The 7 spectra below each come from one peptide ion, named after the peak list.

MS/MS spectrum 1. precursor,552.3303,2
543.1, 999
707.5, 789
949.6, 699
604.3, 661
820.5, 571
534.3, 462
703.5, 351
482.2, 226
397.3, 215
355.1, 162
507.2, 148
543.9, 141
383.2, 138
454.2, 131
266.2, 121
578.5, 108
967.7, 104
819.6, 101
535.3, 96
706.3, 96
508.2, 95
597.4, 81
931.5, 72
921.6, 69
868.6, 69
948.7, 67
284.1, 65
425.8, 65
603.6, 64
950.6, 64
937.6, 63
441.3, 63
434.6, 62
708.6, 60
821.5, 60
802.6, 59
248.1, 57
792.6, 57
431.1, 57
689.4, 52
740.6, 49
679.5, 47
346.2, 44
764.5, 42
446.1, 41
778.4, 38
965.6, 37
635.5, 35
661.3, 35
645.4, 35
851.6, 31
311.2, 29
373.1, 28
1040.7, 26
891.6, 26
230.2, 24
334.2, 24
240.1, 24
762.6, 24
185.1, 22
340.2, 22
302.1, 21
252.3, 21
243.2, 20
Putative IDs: {"R[Label:13C(6)15N(4)]QIVAELEK[Label:13C(6)15N(2)]": "confident, 99%"}
PTMs: a heavy SILAC label on R1 and a heavy SILAC label on K9
Elemental formula: C35[13C]12H84N8[15N]6O15
Precursor error: -0.4 ppm
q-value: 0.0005
Organism: Staphylococcus aureus
Precursor neutral mass: 1102.646 Da
Interpreted peaks:
y2+	284.1
y3+	397.3
y5+	597.4
y8+	937.6
b5+	578.5
b6+	707.5
b7+	820.5
b8+	949.6
y2-H2O+	266.2
b6-H2O+	689.4
b7-H2O+	802.6
b8-H2O+	931.5
a8+	921.6
prec-H2O++	543.1
b6+ isotope	708.6
b7+ isotope	821.5
b8+ isotope	950.6

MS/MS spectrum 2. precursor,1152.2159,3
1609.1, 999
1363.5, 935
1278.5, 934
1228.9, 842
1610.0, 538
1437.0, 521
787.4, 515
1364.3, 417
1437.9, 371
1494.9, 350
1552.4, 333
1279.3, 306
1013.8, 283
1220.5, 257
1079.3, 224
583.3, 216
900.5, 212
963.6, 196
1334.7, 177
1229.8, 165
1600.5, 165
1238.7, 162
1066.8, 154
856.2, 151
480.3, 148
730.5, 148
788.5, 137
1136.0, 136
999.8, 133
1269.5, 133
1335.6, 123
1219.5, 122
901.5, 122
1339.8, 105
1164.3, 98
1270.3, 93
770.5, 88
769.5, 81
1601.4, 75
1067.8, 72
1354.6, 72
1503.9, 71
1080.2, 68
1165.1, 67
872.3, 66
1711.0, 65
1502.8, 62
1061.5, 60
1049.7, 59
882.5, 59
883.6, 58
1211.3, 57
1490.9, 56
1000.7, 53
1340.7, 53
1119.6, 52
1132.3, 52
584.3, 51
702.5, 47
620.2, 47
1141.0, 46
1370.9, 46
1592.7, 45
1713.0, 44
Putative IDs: {"[Delta:H(2)C(2)]-VLNDDFGLVEGLMTTIHAYTGDQNTQDAPHR": "probable, 85%"}
PTMs: an acetaldehyde adduct on the N-terminus
Precursor error: -0.0 ppm
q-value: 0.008
Precursor neutral mass: 3453.626 Da
Interpreted peaks:
y4+	480.3
y9+	1066.8
y11+	1238.7
y11++	620.2
y12+	1339.8
y13+	1502.8
y15+	1711.0
y15++	856.2
y18++	1013.8
y19++	1079.3
y20++	1136.0
y21++	1164.3
y22++	1228.9
y23++	1278.5
y24++	1334.7
y25++	1363.5
y26++	1437.0
y29++	1609.1
b5+	583.3
b6+	730.5
b7+	787.4
b8+	900.5
b9+	999.8
b7-H2O+	769.5
b8-H2O+	882.5
a6+	702.5
b7-NH3+ or y21-H2O+++	770.5
y11-H2O+ or y22-NH3++	1220.5
b5+ isotope	584.3
b7+ isotope	788.5
b8+ isotope	901.5
b9+ isotope	1000.7
y9+ isotope	1067.8
y12+ isotope	1340.7
y13+ isotope	1503.9

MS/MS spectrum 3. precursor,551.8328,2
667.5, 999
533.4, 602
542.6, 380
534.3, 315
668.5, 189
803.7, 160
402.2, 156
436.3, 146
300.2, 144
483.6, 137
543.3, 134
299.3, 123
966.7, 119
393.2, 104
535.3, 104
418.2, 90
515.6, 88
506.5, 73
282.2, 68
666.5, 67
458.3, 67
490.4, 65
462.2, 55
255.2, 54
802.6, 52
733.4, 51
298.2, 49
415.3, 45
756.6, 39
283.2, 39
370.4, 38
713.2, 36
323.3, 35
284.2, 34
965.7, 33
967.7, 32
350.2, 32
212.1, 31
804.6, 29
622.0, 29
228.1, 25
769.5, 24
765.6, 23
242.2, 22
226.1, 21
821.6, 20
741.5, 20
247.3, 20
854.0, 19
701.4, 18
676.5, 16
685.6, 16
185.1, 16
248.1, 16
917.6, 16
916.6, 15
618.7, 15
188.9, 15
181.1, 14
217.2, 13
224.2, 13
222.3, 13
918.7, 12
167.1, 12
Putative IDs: {"K[Label:13C(6)15N(2)]YK[Label:13C(6)15N(2)]PITNGR[Label:13C(6)15N(4)]": "confident, 99%"}
PTMs: a heavy SILAC label on K1, a heavy SILAC label on K3 and a heavy SILAC label on R9
Elemental formula: C30[13C]18H81N7[15N]8O13
Precursor error: +0.5 ppm
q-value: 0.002
Organism: Staphylococcus aureus
Precursor neutral mass: 1101.651 Da
Interpreted peaks:
y2+	242.2
y6+	667.5
y7+	803.7
y7++	402.2
y8+	966.7
b2+	300.2
b3+	436.3
b4+	533.4
y7-H2O++	393.2
b2-H2O+	282.2
b3-H2O+	418.2
prec-H2O++	542.6
y6+ isotope	668.5
y7+ isotope	804.6
y8+ isotope	967.7

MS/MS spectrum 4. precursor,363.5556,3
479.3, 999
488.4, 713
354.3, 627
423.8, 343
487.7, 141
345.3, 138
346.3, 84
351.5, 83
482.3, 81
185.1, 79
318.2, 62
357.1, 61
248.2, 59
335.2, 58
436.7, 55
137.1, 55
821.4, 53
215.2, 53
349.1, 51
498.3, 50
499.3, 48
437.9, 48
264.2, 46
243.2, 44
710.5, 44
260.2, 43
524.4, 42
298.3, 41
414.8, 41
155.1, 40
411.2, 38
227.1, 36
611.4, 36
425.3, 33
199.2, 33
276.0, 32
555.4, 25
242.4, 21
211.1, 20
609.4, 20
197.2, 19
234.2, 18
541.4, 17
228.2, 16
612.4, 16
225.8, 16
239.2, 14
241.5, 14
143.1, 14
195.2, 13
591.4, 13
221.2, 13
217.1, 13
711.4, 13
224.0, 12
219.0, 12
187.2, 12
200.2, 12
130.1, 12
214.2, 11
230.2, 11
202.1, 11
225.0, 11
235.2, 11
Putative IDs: {"IEK[Label:13C(6)15N(2)]VEDVLK[Label:13C(6)15N(2)]": "confident, 99%"}
PTMs: a heavy SILAC label on K3 and a heavy SILAC label on K9
Elemental formula: C36[13C]12H85N7[15N]4O16
Precursor error: -0.9 ppm
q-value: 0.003
Organism: Staphylococcus aureus
Precursor neutral mass: 1087.645 Da
Interpreted peaks:
y1+	155.1
y4+	482.3
y5+	611.4
y6+	710.5
y7++	423.8
y8++	488.4
b2+	243.2
b7+	821.4
b7++	411.2
y8-H2O++	479.3
a2+	215.2
a3+	351.5
y5+ isotope	612.4
y6+ isotope	711.4

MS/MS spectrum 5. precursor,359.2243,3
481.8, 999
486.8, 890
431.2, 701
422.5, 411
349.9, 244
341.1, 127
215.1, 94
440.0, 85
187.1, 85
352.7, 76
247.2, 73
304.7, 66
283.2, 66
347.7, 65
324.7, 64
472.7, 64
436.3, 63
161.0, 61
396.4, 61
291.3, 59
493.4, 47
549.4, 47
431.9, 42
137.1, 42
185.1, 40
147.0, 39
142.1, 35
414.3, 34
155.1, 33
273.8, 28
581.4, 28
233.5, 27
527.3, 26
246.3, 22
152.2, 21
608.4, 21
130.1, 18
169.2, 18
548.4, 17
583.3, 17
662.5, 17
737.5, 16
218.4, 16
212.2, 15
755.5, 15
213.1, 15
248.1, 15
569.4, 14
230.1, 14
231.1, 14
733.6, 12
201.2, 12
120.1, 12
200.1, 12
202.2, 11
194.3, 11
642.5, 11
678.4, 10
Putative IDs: {"LTQALIDR[Label:13C(6)15N(4)]K[Label:13C(6)15N(2)]": "confident, 99%"}
PTMs: a heavy SILAC label on R8 and a heavy SILAC label on K9
Elemental formula: C34[13C]12H84N8[15N]6O14
Precursor error: -0.5 ppm
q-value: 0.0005
Organism: Staphylococcus aureus
Precursor neutral mass: 1074.651 Da
Interpreted peaks:
y1+	155.1
y3+	436.3
y4+	549.4
y7++	431.2
y8++	481.8
b2+	215.1
b4+	414.3
b5+	527.3
y7-H2O++	422.5
a2+	187.1

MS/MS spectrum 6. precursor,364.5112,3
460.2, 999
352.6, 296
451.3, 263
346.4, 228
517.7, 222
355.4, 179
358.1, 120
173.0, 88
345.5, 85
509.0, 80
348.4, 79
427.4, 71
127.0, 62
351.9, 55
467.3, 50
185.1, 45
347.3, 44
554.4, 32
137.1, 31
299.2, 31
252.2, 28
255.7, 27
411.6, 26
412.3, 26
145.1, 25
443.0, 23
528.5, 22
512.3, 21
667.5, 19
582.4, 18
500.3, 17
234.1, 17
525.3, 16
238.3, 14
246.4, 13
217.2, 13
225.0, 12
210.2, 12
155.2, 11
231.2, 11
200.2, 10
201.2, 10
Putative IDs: {"GDDHISNTPK[Label:13C(6)15N(2)]": "confident, 99%"}
PTMs: a heavy SILAC label on K10
Elemental formula: C38[13C]6H70N12[15N]2O18
Precursor error: -1.5 ppm
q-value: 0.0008
Organism: Staphylococcus aureus
Precursor neutral mass: 1090.512 Da
Interpreted peaks:
y2+	252.2
y4+	467.3
y5+	554.4
y8++	460.2
y9++	517.7
y9+++	345.5
b2+	173.0
y1-H2O+	137.1
y8-H2O++	451.3
y9-H2O++	509.0
a2+	145.1

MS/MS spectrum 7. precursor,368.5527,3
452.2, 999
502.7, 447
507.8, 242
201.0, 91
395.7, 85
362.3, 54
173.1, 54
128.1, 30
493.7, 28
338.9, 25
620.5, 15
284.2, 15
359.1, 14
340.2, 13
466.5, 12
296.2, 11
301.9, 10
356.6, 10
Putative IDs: {"VTINR[Label:13C(6)15N(4)]PEVR[Label:13C(6)15N(4)]": "confident, 99%"}
PTMs: a heavy SILAC label on R5 and a heavy SILAC label on R9
Elemental formula: C34[13C]12H82N8[15N]8O14
Precursor error: +0.1 ppm
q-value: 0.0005
Organism: Staphylococcus aureus
Precursor neutral mass: 1102.636 Da
Interpreted peaks:
y5++	338.9
y6++	395.7
y7++	452.2
y8++	502.7
b2+	201.0
y8-H2O++	493.7
a2+	173.1

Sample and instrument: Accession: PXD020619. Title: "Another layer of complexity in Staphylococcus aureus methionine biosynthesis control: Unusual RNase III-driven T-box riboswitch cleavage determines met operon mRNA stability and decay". The origin of the sample is Staphylococcus aureus subsp. aureus str. Newman. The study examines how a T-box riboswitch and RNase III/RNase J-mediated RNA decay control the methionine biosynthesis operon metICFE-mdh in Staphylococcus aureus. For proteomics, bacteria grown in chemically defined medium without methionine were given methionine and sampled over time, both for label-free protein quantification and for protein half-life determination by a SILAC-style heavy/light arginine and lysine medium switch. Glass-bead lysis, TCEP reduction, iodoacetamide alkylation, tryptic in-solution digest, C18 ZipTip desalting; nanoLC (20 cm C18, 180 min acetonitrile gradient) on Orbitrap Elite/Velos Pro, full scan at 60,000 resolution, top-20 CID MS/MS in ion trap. Protein cleavage by trypsin. Expect fragment mass errors of up to 0.5 m/z.